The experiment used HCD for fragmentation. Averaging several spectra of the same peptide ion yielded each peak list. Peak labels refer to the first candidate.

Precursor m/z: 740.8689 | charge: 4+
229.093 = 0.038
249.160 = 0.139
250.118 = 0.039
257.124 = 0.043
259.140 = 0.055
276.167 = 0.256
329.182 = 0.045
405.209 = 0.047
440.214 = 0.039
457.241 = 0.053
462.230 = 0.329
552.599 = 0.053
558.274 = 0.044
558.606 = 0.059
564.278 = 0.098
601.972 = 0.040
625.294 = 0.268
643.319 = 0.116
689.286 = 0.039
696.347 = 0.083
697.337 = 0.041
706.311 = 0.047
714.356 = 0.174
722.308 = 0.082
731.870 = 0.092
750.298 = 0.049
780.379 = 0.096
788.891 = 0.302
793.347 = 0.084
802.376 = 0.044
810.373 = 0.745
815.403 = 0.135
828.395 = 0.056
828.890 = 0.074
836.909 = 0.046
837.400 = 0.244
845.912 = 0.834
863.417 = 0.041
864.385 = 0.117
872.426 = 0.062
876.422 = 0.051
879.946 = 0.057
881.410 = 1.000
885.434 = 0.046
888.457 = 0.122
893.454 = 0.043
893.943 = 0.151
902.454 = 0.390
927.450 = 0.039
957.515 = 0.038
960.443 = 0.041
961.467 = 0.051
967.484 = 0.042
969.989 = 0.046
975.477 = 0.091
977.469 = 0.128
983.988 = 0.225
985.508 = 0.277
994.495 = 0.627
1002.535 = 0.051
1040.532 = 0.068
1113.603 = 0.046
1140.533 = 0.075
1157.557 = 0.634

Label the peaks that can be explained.
y2+ +TR 276.167
y3+ +E 405.209
y4+ +G 462.230
y5+ +Y 625.294
y7+ +AN 810.373
y8+ +A 881.410
y9+ +L 994.495
y10+ +Y 1157.557
b3+ +KAE 329.182
b4+ +Q 457.241
b5+ +W 643.319
b6+ +A 714.356
b7+ +T 815.403
b8+ +G 872.426
b9+ +L 985.508
b10+ +K 1113.603
b12++ +YD 696.347
b13++ +A 731.870
b14++ +N 788.891
b15++ +N 845.912
b15+++ 564.278
b16++ +I 902.454
b16+++ 601.972
b17++ +Y 983.988
b18++ +L 1040.532
y2-NH3+ 259.140
y6-NH3+ 722.308
y7-NH3+ 793.347
y8-NH3+ 864.385
y9-NH3+ 977.469
y10-NH3+ 1140.533
b4-NH3+ 440.214
b14-NH3++ 780.379
b15-H2O++ 836.909
b15-NH3++ 837.400
b16-H2O++ 893.454
b16-NH3++ 893.943
b17-NH3++ 975.477
a9+ 957.515
int NN 229.093
int AAN 257.124

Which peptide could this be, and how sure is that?
KAEQWATGLKYDANNIYLAANYGETR
P(correct): 99%

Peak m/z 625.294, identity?
m/z 625.294 is due to y5+, that is, the last 5 residues (YGETR), charge 1+.

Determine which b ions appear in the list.
b3, b4, b5, b6, b7, b8, b9, b10, b12, b13, b14, b15, b16, b17 and b18.